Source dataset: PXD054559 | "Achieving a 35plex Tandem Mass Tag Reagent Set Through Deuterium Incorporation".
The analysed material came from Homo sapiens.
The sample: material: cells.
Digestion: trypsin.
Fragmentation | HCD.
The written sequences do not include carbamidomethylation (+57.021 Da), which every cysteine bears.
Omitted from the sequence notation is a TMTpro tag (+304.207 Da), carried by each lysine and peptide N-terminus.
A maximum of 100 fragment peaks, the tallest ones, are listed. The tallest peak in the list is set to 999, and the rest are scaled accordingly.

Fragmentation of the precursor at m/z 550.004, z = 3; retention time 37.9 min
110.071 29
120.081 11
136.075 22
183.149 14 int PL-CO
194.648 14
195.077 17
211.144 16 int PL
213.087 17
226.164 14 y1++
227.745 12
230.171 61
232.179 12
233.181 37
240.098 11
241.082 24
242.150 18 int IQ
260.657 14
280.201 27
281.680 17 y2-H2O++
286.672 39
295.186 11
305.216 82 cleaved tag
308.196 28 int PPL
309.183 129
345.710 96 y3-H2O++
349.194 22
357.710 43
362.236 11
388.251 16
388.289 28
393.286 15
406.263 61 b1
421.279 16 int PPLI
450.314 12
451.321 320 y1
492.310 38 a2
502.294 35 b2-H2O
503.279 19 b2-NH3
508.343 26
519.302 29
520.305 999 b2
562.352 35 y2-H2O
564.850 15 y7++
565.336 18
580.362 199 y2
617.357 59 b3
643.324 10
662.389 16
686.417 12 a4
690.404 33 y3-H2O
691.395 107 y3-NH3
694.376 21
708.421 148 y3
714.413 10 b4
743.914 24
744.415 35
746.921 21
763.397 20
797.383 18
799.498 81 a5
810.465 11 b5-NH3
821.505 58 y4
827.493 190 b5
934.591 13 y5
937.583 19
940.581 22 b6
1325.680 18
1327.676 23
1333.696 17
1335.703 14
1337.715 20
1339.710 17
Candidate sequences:
#1 TNPPLIQEK [99%]
Modified residues: only the fixed ones
Calculated monoisotopic mass: 1646.9853 Da
Share of listed intensity explained: 73%
Backbone bonds with an ion: 8 of 8
Protein match: Eukaryotic translation initiation factor 4 gamma 2 (EIF4G2, P78344)
Location: 521-529
Protein's organism: Homo sapiens
Precursor neutral mass: 1646.990 Da
Residues the ladder does not order: none